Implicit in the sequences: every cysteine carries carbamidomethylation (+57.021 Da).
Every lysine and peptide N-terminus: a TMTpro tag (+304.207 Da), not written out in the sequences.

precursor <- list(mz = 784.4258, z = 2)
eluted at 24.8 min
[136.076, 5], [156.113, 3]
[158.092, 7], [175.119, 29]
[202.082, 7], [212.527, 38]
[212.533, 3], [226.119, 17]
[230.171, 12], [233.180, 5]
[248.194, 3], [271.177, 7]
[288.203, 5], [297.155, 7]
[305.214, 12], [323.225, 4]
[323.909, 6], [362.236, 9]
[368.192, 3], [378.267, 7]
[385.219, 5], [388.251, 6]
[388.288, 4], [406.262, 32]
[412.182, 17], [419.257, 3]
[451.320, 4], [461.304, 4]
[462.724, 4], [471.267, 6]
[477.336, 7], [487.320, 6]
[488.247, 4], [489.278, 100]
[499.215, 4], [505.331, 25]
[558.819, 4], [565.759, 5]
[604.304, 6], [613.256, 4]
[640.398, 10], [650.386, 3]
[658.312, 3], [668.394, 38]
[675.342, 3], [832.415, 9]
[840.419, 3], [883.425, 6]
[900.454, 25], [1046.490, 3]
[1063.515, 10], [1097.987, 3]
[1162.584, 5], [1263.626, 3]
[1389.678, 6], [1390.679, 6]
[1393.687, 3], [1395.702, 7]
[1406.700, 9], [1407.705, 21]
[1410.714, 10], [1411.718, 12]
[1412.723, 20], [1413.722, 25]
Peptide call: TVYPQADSNLR 99%
PTMs: only the fixed ones
Elemental formula: C62[13C]7H111N17[15N]2O22
Monoisotopic mass: 1566.8327 Da
Precursor mass error: +2.8 ppm
Order taken from the database: P4-Q5, S8-N9
Fragment matches:
  136.076 Imm-Y
  158.092 y1-NH3+
  175.119 y1+
  202.082 int SN
  226.119 int PQ
  271.177 y2-NH3+
  288.203 y2+
  297.155 int PQA
  305.214 whole tag
  378.267 a1+
  385.219 y3-NH3+
  406.262 b1+
  412.182 int PQAD
  471.267 y4-H2O+
  477.336 a2+
  487.320 b2-H2O+
  488.247 int VYPQ
  489.278 y4+
  499.215 int PQADS
  505.331 b2+
  604.304 y5+
  613.256 int PQADSN
  640.398 a3+
  650.386 b3-H2O+
  658.312 y6-NH3+
  668.394 b3+
  675.342 y6+
  883.425 y8-NH3+
  900.454 y8+
  1046.490 y9-NH3+
  1063.515 y9+
  1162.584 y10+
  1263.626 b9-NH3+

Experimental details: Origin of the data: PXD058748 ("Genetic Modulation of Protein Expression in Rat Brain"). organism=Rattus norvegicus. Experimental condition: material: whole brain. Proteins were proteolysed with trypsin. Fragment spectra were generated by HCD and measured on Orbitrap Fusion.